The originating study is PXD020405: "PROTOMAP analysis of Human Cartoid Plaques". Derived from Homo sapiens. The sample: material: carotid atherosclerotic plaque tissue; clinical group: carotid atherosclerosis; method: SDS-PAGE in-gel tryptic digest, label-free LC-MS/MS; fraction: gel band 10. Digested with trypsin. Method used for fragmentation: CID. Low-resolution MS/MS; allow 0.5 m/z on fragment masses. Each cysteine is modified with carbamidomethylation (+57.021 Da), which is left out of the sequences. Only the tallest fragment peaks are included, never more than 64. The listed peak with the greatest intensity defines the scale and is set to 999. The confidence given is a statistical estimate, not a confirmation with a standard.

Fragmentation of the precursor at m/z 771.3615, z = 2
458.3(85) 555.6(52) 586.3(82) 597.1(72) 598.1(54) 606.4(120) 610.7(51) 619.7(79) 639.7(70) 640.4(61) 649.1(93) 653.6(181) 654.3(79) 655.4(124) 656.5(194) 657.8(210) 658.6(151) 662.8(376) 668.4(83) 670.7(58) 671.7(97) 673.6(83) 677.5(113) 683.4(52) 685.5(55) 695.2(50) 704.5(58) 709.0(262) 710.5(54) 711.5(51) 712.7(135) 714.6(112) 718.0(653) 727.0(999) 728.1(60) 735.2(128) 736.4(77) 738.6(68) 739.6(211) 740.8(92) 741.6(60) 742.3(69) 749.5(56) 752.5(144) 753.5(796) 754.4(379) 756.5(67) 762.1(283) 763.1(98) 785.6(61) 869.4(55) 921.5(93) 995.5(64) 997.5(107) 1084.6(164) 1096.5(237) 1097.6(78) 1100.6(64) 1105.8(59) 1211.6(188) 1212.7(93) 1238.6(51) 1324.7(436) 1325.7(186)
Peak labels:
673.6 → y6
921.5 → y8
1084.6 → y9
1212.7 → y11
458.3 → b5
869.4 → b8
997.5 → b9
1096.5 → b10
1211.6 → b11
606.4 → b11++
1324.7 → b12
662.8 → b12++
727.0 → b13++
656.5 → y6-NH3
756.5 → y7-H2O
655.4 → y6-H2O or y12-H2O++
1097.6 → b10 13C
1325.7 → b12 13C
First choice: DVDGAYM(ox)TKVDLQA (prob. 0.99)
PTMs: oxidation on M7
Elemental formula: C65H104N16O25S
Explained intensity: 38%
Bond coverage: 9 of 13
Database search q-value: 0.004
Protein: Keratin, type II cytoskeletal 1 (KRT1, P04264)
Taxon: Homo sapiens
Order not fixed by the main ion series: D1-D3, G4-A5, M7-T8